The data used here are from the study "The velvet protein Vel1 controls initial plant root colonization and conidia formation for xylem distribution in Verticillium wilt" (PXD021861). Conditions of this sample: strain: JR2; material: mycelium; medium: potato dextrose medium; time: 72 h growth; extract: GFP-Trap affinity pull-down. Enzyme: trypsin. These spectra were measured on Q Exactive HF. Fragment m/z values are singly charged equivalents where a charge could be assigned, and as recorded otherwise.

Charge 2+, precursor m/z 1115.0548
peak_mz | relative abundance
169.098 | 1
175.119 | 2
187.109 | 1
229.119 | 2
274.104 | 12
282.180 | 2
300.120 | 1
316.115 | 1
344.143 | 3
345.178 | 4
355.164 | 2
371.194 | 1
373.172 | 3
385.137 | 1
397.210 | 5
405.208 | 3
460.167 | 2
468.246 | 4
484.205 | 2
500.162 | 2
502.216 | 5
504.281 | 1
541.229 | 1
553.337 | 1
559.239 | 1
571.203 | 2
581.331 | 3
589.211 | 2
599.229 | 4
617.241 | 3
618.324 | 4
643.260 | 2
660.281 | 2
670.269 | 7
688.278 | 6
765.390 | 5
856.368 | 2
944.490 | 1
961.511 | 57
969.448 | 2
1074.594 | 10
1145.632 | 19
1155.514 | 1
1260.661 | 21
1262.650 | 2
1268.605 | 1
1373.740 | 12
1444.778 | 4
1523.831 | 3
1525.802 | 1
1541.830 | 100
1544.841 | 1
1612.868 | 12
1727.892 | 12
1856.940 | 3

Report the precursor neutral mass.
Applying (m/z − 1.00728) × 2 yields 2228.095 Da.

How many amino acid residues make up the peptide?
Peptide length = 21 residues.

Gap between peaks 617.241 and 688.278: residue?
Measured gap 71.037 versus residue mass 71.037: a match to alanine (A).

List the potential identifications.
TGDVEDAPALDALPVFNVTER [near certain]

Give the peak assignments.
y14 1541.830
y8 961.511
y11 1260.661
y10 1145.632
y15 1612.868
b3 274.104
y16 1727.892
y12 1373.740
y9 1074.594
b7-H2O 670.269
b7 688.278
y6 765.390
internal PALD 397.210
b5 502.216
b6-H2O 599.229
y13 1444.778
a4 345.178
internal PALDA 468.246
y5 618.324
b6 617.241
b4 373.172
y14-H2O 1523.831
y3 405.208
y17 1856.940
internal DVE 344.143
internal PALDAL 581.331
b5-H2O 484.205
y1 175.119
b4-H2O 355.164
a7 660.281
internal VE 229.119
b9 856.368
internal PAL 282.180
b10 969.448
internal ALDA 371.194
y8-NH3 944.490
y4 504.281
b13 1268.605
internal AP 169.098
b12 1155.514
internal EDA 316.115

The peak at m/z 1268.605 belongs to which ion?
Identity of m/z 1268.605: b13 - the first 13 residues (TGDVEDAPALDAL), charge 1+.